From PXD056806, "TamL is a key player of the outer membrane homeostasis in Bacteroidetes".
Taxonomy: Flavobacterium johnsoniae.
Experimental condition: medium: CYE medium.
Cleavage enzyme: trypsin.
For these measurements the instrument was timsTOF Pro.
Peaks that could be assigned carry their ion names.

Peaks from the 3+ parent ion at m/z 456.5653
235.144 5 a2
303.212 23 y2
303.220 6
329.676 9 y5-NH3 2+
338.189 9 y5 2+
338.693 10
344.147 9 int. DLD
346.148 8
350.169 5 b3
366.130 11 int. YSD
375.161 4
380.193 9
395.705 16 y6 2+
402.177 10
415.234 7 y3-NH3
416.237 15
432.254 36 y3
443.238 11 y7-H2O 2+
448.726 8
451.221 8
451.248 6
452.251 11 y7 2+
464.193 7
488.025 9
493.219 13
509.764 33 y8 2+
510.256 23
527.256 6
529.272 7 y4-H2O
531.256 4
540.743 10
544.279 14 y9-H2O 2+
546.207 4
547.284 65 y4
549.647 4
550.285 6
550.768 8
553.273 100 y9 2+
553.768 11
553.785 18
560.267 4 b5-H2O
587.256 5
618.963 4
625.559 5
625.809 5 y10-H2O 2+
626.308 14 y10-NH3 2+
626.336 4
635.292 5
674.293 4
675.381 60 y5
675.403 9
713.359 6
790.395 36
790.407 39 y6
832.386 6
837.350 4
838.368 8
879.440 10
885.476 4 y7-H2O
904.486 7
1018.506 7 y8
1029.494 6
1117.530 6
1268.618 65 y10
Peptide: VYSDLDKDEKR
ID confidence: 99%
Other possibilities: -
Error: +0.9 ppm; Cleavages seen: 9 of 10; Taxon: Flavobacterium johnsoniae; Order not fixed by the main ion series: K10-R11